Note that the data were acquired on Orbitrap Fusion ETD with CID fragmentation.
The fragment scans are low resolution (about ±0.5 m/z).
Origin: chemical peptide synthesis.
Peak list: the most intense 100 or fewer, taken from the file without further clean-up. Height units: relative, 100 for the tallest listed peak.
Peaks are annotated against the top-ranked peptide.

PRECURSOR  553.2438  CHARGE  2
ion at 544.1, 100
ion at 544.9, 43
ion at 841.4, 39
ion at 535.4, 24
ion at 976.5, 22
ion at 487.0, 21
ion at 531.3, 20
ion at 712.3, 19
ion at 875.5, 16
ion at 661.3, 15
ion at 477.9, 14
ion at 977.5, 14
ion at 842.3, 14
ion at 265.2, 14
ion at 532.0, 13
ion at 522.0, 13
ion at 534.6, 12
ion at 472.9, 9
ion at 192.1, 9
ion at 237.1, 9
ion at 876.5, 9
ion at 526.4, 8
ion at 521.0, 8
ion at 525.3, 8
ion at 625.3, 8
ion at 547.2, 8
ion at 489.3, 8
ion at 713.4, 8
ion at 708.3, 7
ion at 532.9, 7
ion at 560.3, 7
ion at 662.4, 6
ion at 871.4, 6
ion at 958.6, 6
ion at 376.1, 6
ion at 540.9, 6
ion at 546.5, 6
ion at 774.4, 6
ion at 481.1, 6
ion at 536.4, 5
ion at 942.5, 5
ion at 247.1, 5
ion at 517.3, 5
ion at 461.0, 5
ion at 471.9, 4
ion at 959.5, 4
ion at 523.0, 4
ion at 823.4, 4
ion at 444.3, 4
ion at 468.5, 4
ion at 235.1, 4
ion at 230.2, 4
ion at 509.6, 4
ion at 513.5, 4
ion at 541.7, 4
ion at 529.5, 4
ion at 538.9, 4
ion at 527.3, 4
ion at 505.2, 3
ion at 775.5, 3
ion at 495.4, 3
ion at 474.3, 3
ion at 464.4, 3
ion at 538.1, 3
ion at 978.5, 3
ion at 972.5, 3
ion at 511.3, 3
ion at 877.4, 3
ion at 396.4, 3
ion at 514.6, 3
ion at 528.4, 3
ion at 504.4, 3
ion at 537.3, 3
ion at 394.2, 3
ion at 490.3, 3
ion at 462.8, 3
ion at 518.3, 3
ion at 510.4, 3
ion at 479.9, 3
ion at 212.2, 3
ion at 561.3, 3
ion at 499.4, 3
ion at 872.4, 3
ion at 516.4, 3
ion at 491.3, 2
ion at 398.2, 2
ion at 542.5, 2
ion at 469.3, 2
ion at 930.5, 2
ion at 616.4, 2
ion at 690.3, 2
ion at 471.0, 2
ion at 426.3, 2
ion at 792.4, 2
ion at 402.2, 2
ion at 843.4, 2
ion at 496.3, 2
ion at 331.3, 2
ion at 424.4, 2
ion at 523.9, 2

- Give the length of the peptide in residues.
  The peptide is 9 residues long.

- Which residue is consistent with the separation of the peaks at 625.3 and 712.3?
  The distance between the peaks is 87.0, which fits the residue mass of serine (S), 87.0.

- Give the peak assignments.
  235.1 → y2
398.2 → y3
625.3 → y5
712.3 → y6
841.4 → y7
942.5 → y8
265.2 → b2
394.2 → b3
481.1 → b4
708.3 → b6
871.4 → b7
972.5 → b8
487.0 → b8²⁺
823.4 → y7-H2O
247.1 → b2-H2O
376.1 → b3-H2O
690.3 → b6-H2O
237.1 → a2
544.1 → precursor-H2O²⁺
713.4 → y6+i
842.3 → y7+i
872.4 → b7+i

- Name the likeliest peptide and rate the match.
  {"YTESARYTD": 0.99}